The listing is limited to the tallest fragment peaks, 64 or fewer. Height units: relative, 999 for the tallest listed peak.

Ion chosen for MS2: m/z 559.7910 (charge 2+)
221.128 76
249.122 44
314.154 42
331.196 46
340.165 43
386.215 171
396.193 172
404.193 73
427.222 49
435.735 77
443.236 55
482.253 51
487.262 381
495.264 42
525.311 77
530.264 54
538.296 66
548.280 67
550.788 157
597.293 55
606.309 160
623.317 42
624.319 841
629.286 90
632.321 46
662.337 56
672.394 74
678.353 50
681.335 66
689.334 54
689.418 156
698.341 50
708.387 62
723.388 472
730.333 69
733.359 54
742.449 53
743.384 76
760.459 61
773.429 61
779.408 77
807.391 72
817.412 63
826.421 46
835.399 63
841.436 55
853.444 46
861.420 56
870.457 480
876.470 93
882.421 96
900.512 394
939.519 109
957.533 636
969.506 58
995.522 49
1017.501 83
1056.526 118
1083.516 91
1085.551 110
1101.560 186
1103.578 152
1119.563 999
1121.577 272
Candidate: TFFVHTPNR 99%
Modified residues: none | Calculated mass: 1117.5669 Da | Mass error: +0.5 ppm | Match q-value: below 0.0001 | Neutral mass: 1117.567 Da | Stretches of unproven order: T1-F2, P7-R9
Interpreted peaks: 221.128 (a(2)+); 249.122 (b(2)+); 386.215 (y(3)+); 396.193 (b(3)+); 427.222 (y(7)-NH3++); 435.735 (y(7)++); 487.262 (y(4)+); 495.264 (b(4)+); 550.788 (precursor-H2O++); 606.309 (y(5)-H2O+); 624.319 (y(5)+); 632.321 (b(5)+); 723.388 (y(6)+); 733.359 (b(6)+); 853.444 (y(7)-NH3+); 870.457 (y(7)+)

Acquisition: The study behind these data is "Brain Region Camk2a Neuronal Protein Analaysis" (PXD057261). organism=Mus musculus. For digestion, trypsin was used. Note that the instrument was timsTOF Pro.